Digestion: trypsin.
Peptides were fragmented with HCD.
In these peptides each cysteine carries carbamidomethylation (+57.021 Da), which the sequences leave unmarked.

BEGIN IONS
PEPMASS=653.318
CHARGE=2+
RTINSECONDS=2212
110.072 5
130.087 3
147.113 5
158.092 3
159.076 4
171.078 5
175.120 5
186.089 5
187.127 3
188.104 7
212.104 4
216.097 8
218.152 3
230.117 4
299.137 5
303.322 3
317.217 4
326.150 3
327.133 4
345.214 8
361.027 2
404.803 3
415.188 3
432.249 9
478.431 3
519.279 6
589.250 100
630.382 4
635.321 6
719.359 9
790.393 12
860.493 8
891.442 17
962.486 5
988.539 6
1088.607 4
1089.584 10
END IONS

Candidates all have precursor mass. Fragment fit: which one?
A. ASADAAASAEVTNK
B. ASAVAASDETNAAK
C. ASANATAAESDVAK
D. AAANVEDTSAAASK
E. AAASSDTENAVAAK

C, ASANATAAESDVAK. Matches among the b and y ions: 3 for A, 4 for B, 12 for C, 1 for D and 2 for E.

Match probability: 0.99
Ions assigned:
y1-17	130.087
y1	147.113
b2	159.076
b3-18	212.104
y2	218.152
b3	230.117
y3	317.217
b4-18	326.150
b4-17	327.133
b5	415.188
y4	432.249
y5	519.279
y7	719.359
y8	790.393
y9	891.442
y10	962.486